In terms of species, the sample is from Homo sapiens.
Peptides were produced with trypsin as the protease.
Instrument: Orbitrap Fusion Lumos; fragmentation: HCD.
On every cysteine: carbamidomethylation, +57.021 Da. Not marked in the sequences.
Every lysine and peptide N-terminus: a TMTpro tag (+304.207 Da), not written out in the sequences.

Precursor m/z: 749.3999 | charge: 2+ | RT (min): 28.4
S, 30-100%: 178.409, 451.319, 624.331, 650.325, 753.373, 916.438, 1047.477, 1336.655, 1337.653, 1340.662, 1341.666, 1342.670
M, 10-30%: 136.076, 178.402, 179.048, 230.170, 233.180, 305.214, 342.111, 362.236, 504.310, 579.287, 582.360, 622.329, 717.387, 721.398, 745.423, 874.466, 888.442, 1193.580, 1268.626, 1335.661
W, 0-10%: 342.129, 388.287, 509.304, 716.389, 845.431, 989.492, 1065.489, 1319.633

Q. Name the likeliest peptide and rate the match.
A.
#1 GFDEYMK 99%

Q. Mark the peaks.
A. 136.076 [imm(Y)], 305.214 [whole tag], 362.236 [b1], 451.319 [y1], 509.304 [b2], 582.360 [y2], 624.331 [b3], 745.423 [y3], 753.373 [b4], 874.466 [y4], 888.442 [a5], 916.438 [b5], 989.492 [y5], 1047.477 [b6]

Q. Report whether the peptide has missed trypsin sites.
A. There are none.

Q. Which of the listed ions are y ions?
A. y1, y2, y3, y4 and y5.

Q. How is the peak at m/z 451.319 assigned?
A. Peak m/z 451.319 -> y1: the last residue (K), charge 1+.